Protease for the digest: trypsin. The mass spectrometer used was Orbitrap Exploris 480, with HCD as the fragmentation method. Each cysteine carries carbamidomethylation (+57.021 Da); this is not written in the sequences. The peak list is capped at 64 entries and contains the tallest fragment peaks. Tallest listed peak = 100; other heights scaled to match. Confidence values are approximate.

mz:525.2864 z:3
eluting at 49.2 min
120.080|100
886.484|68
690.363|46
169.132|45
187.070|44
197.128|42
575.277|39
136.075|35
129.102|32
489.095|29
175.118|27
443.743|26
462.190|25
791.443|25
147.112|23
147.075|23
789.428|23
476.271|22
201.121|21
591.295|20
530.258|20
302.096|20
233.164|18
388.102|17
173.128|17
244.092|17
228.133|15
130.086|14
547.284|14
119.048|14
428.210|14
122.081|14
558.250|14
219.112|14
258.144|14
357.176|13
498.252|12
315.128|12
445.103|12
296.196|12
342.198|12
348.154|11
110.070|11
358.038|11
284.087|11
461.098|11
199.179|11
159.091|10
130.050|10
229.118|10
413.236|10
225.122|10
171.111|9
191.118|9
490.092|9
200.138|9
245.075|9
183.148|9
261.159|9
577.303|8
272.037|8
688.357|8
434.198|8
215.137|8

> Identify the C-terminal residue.
Lysine (K).

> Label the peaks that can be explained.
147.112 → y1 +K
476.271 → y4 +SLE
591.295 → y5 +D
690.363 → y6 +V
789.428 → y7 +V
886.484 → y8 +P
443.743 → y8^2
219.112 → b2 +FA
348.154 → b3 +E
462.190 → b4 +N
575.277 → b5 +L
688.357 → b6 +L
129.102 → y1-H2O
130.086 → y1-NH3
258.144 → y2-H2O
558.250 → b5-NH3
191.118 → a2
434.198 → a4
547.284 → a5
296.196 → internal-PVV
315.128 → internal-AEN
357.176 → internal-ENL
428.210 → internal-AENL
498.252 → internal-PVVDS
120.080 → immonium F

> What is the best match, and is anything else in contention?
FAENLLPVVDSLEK
Conf.: 0.99

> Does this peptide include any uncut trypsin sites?
It has none.

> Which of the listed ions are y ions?
y1, y4, y5, y6, y7 and y8.

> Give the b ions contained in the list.
b2, b3, b4, b5 and b6.